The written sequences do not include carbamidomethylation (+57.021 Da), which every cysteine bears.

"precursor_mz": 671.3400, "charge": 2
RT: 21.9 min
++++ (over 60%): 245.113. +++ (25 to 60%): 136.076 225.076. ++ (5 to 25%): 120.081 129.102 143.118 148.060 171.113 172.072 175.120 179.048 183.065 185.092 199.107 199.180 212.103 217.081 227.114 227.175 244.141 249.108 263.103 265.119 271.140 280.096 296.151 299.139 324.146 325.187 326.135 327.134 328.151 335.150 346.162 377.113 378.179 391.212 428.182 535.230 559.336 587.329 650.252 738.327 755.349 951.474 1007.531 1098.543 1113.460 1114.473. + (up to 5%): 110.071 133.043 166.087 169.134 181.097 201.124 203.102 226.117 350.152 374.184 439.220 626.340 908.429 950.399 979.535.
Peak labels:
175.12 y1
335.15 y2
755.35 y6
378.18 y6²⁺
951.47 y8
1098.54 y9
244.14 b2
391.21 b3
587.33 b5
1007.53 b9
738.33 y6-NH3
227.11 b2-NH3
374.18 b3-NH3
559.34 a5
979.54 a9
120.08 immonium F
133.04 immonium C(cam)
Top candidate: SRFPVPPPECR
ID confidence: firm
Molecular formula: C59H92N18O16S
Bond coverage: 5 of 10
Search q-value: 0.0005
Observed mass: 1340.665 Da
Residues whose order the peaks leave open: S1-R2, P4-V5, P6-E9

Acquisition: The study sought Arabidopsis apoplastic proteases that cleave bacterial flagellin at the C-terminus of the flg22 epitope. Proteins secreted into submerged culture medium were separated by native two-dimensional electrophoresis, active gel pieces were found with a fluorescence-quenching substrate and identified by in-gel digestion proteomics. Flagellin digests made with medium from wild-type and subtilase mutant plants were compared, and the leaf apoplast proteome was compared with the submerged culture medium proteome. Experimental condition: organism: Arabidopsis thaliana; strain: Columbia; material: leaf apoplastic fluid; genotype: wild type; extract: Lys-C/trypsin digest. Proteolysis was carried out with trypsin. Fragmentation: HCD; instrument: Q Exactive.